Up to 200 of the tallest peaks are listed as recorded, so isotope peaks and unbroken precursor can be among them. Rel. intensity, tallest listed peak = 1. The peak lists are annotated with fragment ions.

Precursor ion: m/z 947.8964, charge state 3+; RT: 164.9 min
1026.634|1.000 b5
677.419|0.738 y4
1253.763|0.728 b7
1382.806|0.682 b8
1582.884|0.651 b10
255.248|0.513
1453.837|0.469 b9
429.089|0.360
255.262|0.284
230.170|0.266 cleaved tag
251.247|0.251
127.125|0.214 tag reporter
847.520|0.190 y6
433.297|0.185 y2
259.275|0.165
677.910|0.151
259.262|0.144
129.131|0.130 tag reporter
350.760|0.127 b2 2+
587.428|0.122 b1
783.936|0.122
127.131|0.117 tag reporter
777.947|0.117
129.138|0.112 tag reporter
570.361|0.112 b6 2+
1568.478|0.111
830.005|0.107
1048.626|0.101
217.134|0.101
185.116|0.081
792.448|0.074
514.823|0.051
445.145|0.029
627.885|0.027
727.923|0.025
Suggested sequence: [TMT6plex]-K[TMT6plex]LPNDINEAEVISLGLPFGK[TMT6plex] - near certain, 99%
Modified residues: a TMT 6/10/11-plex tag on the N-terminus, a TMT 6/10/11-plex tag on K1 and a TMT 6/10/11-plex tag on K20; Theoretical neutral mass: 2840.6620 Da; Intensity explained: 68%; Bond coverage: 11 of 19; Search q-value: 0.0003

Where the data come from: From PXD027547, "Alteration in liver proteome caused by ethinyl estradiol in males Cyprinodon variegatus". The sample was obtained from Cyprinodon variegatus. Proteolytic enzyme: trypsin. What were the spectra measured on? LTQ Orbitrap Elite.